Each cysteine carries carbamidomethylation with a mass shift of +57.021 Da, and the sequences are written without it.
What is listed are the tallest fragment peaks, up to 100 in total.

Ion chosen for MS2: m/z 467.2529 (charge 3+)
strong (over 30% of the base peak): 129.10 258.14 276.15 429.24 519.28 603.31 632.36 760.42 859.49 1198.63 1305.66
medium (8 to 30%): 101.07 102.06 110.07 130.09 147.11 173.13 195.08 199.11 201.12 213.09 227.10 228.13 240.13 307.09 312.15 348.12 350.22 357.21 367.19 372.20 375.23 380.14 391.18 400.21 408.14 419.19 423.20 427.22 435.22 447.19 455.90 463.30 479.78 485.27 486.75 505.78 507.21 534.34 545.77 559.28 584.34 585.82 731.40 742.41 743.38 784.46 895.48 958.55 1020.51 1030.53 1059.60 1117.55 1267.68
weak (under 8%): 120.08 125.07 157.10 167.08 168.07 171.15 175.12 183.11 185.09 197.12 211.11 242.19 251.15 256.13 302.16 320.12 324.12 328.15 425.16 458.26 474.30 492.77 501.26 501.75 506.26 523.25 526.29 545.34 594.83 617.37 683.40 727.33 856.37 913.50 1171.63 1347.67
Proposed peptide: NPETVVQIKDEK
Conf.: near certain, 99%
Elemental formula: C60H102N16O22
Monoisotopic mass: 1398.7355 Da
Mass error: +1.0 ppm
Share of listed intensity explained: 48%
Protein: W2 domain-containing protein (SMACR_06459, A0A8S8ZMJ6)
Residues: 106-117
Taxon: Sordaria macrospora
Precursor neutral mass: 1398.737 Da
Order not fixed by the main ion series: none
Annotated peaks:
E immonium	102.06
y1-H2O	129.10
y1-NH3	130.09
y1	147.11
b2-NH3	195.08
y2-H2O	258.14
y2	276.15
b3-NH3	324.12
int(PET)	328.15
y6-NH3++	372.20
y3	391.18
b4-NH3	425.16
int(PETV)	427.22
y11+++	429.24
y8++	479.78
int(QIKD)	485.27
y4-H2O	501.26
y4	519.28
b5-H2O	523.25
int(PETVV)	526.29
y10-H2O++	585.82
y10++	594.83
y5	632.36
y6-H2O	742.41
y6-NH3	743.38
y6	760.42
y7	859.49
y8	958.55
y9	1059.60
y11-H2O	1267.68

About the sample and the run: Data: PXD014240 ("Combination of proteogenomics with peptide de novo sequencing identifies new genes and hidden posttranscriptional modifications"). The sample analysed here came from Sordaria macrospora. Sample details: strain: R19027 (wild type); genotype: wild type; genome: PRJNA391581; material: mycelium; time: 7 days; medium: BMM liquid medium; method: trypsin digestion, pH 8. Protease for the digest: trypsin.